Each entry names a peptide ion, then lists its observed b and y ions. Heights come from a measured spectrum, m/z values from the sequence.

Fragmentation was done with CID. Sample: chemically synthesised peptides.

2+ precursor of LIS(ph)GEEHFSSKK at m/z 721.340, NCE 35
  227.175(15) b2
  275.208(5) y2
  362.240(11) y3
  367.203(3) y6++
  394.174(24) b3
  423.673(7) b7++
  431.725(12) y7++
  449.272(34) y4
  451.195(2) b4
  496.246(12) y8++
  497.208(10) b8++
  524.757(17) y9++
  580.238(16) b5
  584.240(10) b10++
  596.340(27) y5
  608.256(100) y10++
  648.287(42) b11++
  664.798(14) y11++
  709.280(34) b6
  733.399(35) y6
  846.339(18) b7
  862.442(34) y7
  991.484(12) y8
  993.408(8) b8
  1048.506(62) y9
  1080.440(6) b9
  1167.472(11) b10
  1215.504(27) y10
  1295.567(24) b11

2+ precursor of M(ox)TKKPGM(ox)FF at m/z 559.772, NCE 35
  166.086(2) y1
  249.090(23) b2
  301.670(8) b5++
  313.155(40) y2
  371.683(38) y6++
  377.185(15) b3
  403.699(31) b7++
  435.731(12) y7++
  460.190(10) y3
  477.233(79) b8++
  486.255(96) y8++
  505.280(88) b4
  517.212(4) y4
  614.264(100) y5
  659.354(6) b6
  742.359(85) y6
  806.390(29) b7
  870.454(40) y7
  953.458(4) b8
  971.502(8) y8

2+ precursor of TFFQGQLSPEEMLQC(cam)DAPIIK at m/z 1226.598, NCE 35
  470.334(9) y4
  524.250(1) b4
  541.371(5) y5
  581.272(1) b5
  656.398(3) y6
  709.330(4) b6
  772.378(2) y13++
  816.428(13) y7
  822.414(12) b7
  909.446(12) b8
  944.487(11) y8
  964.976(2) y17++
  1029.006(5) y18++
  1057.571(11) y9
  1102.540(15) y19++
  1135.542(3) b10
  1176.074(1) y20++
  1188.612(10) y10
  1264.584(4) b11
  1317.654(7) y11
  1395.625(4) b12
  1446.697(2) y12
  1508.709(8) b13
  1543.750(100) y13
  1630.781(71) y14
  1636.768(7) b14
  1743.866(15) y15
  1796.798(3) b15
  1871.924(3) y16
  1911.825(5) b16
  1928.946(8) y17
  1982.862(10) b17

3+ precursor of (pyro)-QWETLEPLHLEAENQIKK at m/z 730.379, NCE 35
  298.119(26) b2
  315.700(1) y5++
  415.740(4) y7++
  427.161(13) b3
  528.209(34) b4
  536.803(3) y9++
  605.333(8) y10++
  630.393(4) y5
  641.293(8) b5
  661.875(3) y11++
  710.401(86) y12++
  759.436(3) y6
  770.336(4) b6
  830.473(7) y7
  831.465(100) y14++
  881.989(85) y15++
  901.423(3) b15++
  946.510(21) y16++
  959.516(5) y8
  1022.013(2) b17++
  1072.600(4) y9
  1209.659(1) y10
  1359.658(1) b11

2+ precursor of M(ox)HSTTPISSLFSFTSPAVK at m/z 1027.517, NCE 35
  372.134(3) b3
  414.271(7) y4
  473.181(2) b4
  492.263(1) y9++
  501.303(3) y5
  574.229(7) b5
  602.351(5) y6
  740.906(3) y14++
  749.419(8) y7
  784.366(9) b7
  820.885(2) b15++
  836.451(13) y8
  841.954(3) y16++
  869.411(2) b16++
  871.398(1) b8
  953.999(4) y18++
  958.430(4) b9
  983.520(14) y9
  1071.514(4) b10
  1096.604(3) y10
  1183.636(12) y11
  1218.582(13) b11
  1270.668(18) y12
  1383.752(2) y13
  1452.683(8) b13
  1480.805(100) y14
  1553.730(5) b14
  1581.852(13) y15
  1640.762(9) b15
  1682.900(21) y16
  1769.932(27) y17
  1907.921(1) b18

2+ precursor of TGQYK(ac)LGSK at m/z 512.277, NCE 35
  159.076(4) b2
  234.145(10) y2
  287.135(16) b3
  287.682(1) y5++
  291.166(36) y3
  404.250(38) y4
  433.243(54) y7++
  450.198(13) b4
  461.753(16) y8++
  574.356(36) y5
  620.304(15) b5
  733.388(21) b6
  737.419(100) y6
  790.409(9) b7
  865.478(13) y7
  877.441(8) b8
  922.499(7) y8

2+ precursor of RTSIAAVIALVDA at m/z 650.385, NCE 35
  205.082(1) y2
  258.156(2) b2
  304.150(3) y3
  406.753(2) b8++
  417.234(3) y4
  442.272(13) b9++
  458.272(1) b4
  488.271(6) y5
  498.814(67) b10++
  529.309(2) b5
  548.348(100) b11++
  600.346(8) b6
  601.356(12) y6
  605.861(17) b12++
  699.415(13) b7
  700.424(7) y7
  812.499(13) b8
  842.498(1) y9
  883.536(11) b9
  996.620(15) b10
  1095.688(3) b11

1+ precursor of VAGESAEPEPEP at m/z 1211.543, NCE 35
  471.209(20) y4
  515.246(5) b6
  697.304(100) y6
  741.341(52) b8
  967.437(85) b10
  984.416(3) y9
  1041.437(25) y10
  1112.474(1) y11

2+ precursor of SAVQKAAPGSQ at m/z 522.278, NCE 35
  258.145(4) b3
  386.203(4) b4
  388.183(89) y4
  393.709(2) y8++
  443.243(18) y9++
  449.243(2) b10++
  459.220(11) y5
  514.298(4) b5
  530.257(1) y6
  585.336(8) b6
  656.373(100) b7
  658.352(8) y7
  753.425(2) b8
  786.410(10) y8
  810.447(2) b9
  885.479(2) y9
  897.479(9) b10

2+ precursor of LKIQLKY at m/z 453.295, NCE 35
  182.081(25) y1
  242.186(43) b2
  310.176(12) y2
  355.270(20) b3
  362.758(10) b6++
  396.753(34) y6++
  423.260(14) y3
  483.329(12) b4
  551.319(17) y4
  596.413(21) b5
  664.403(100) y5
  724.508(40) b6
  792.498(5) y6

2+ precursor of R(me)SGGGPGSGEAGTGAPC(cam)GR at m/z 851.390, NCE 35
  258.156(15) b2
  315.178(7) b3
  364.178(1) b9++
  392.171(5) y3
  428.699(2) b10++
  429.220(33) b5
  464.218(3) b11++
  488.219(1) y10++
  489.224(26) y4
  492.728(1) b12++
  526.273(3) b6
  543.252(4) b13++
  560.261(10) y5
  571.763(3) b14++
  583.295(3) b7
  588.757(1) y13++
  607.281(4) b15++
  617.282(11) y6
  637.283(12) y14++
  665.794(2) y15++
  670.327(9) b8
  718.330(5) y7
  722.815(3) y17++
  727.348(10) b9
  766.331(13) y18++
  775.352(17) y8
  846.389(31) y9
  856.391(9) b10
  927.428(19) b11
  975.431(6) y10
  984.449(10) b12
  1032.453(17) y11
  1085.497(9) b13
  1119.485(6) y12
  1142.518(12) b14
  1176.506(4) y13
  1213.556(100) b15
  1273.559(20) y14
  1330.580(4) y15
  1387.602(3) y16
  1444.623(21) y17
  1527.661(7) b18
  1531.655(10) y18

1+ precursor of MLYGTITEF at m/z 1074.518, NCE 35
  396.177(4) y3
  408.195(7) b3
  509.261(4) y4
  566.264(20) b5
  610.308(4) y5
  667.330(13) y6
  679.348(56) b6
  780.396(29) b7
  830.393(56) y7
  909.439(100) b8
  943.477(4) y8